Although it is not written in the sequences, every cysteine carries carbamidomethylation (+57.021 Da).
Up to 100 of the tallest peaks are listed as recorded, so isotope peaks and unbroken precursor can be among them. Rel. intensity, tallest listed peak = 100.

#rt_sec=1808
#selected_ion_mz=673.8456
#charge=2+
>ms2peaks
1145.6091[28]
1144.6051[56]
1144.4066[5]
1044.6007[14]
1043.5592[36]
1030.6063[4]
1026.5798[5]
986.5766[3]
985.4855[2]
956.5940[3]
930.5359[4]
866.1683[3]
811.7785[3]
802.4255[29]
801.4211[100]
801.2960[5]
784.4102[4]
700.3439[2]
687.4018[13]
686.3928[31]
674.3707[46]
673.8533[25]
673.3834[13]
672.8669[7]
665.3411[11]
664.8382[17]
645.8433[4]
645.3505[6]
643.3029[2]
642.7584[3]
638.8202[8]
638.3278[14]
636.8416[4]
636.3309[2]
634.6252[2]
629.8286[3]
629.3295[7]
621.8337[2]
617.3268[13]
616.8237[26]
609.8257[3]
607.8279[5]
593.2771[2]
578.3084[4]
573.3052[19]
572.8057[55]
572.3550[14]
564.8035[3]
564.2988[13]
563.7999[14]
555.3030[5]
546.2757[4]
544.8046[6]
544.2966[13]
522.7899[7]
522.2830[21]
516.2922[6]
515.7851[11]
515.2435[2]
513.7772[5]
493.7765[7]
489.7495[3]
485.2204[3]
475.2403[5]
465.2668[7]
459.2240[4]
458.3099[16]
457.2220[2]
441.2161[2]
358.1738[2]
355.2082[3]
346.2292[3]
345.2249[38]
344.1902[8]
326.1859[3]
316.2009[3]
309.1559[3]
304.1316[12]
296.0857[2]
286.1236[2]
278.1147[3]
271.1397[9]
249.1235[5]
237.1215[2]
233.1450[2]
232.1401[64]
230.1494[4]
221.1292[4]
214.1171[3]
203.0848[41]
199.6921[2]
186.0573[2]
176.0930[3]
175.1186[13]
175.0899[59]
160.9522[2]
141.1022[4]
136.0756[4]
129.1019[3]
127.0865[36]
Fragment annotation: 175.1186 (y1+ +R), 232.1401 (y2+ +G), 345.2249 (y3+ +L), 458.3099 (y4+ +L), 572.3550 (y5+ +N), 686.3928 (y6+ +N), 801.4211 (y7+ +D), 1043.5592 (y8+ +K[GG]), 522.2830 (y8++), 1144.6051 (y9+ +T), 572.8057 (y9++), 638.3278 (y10++ +M), 203.0848 (b2+ +AM), 304.1316 (b3+ +T), 546.2757 (b4+ +K[GG]), 563.7999 (y9-H2O++), 629.3295 (y10-H2O++), 286.1236 (b3-H2O+), 175.0899 (a2+), 664.8382 (prec-H2O++), 673.8533 (prec++), 316.2009 (internal TK[GG]-CO), 326.1859 (internal TK[GG]-H2O), 344.1902 (internal TK[GG]), 358.1738 (internal K[GG]D), 441.2161 (internal TK[GG]D-H2O), 457.2220 (internal MTK[GG]-H2O), 459.2240 (internal TK[GG]D), 475.2403 (internal MTK[GG]), 176.0930 (a2+ isotope), 233.1450 (y2+ isotope), 346.2292 (y3+ isotope), 522.7899 (y8++ isotope), 564.2988 (y9-H2O++ isotope), 564.8035 (y9-H2O++ 2nd isotope), 573.3052 (y9++ isotope), 629.8286 (y10-H2O++ isotope), 638.8202 (y10++ isotope), 665.3411 (prec-H2O++ isotope), 687.4018 (y6+ isotope), 802.4255 (y7+ isotope), 1145.6091 (y9+ isotope)
Suggested sequence: AMTK[GG]DNNLLGR
Confidence: 99%
Modifications: a diglycine remnant of ubiquitin on K4; Chemical formula: C54H95N19O19S; Cleavages seen: 10 of 10; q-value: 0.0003; Neutral mass: 1345.677 Da

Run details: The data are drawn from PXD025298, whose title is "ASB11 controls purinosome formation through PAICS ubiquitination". Sample source (organism): Homo sapiens. The sample: material: kidney cells; treatment: proteasome inhibitor MG132; dose: 1 mM; time: 16 hours; medium: SILAC DMEM with 10% dialyzed fetal bovine serum; extract: K-ε-GG ubiquitin remnant peptide enrichment; method: SILAC (heavy Arg10/Lys6 vs light), Orbitrap Elite; silac mix: ASB11 overexpression (heavy) vs empty vector (light). Digestion was done with trypsin. Dissociation method: HCD.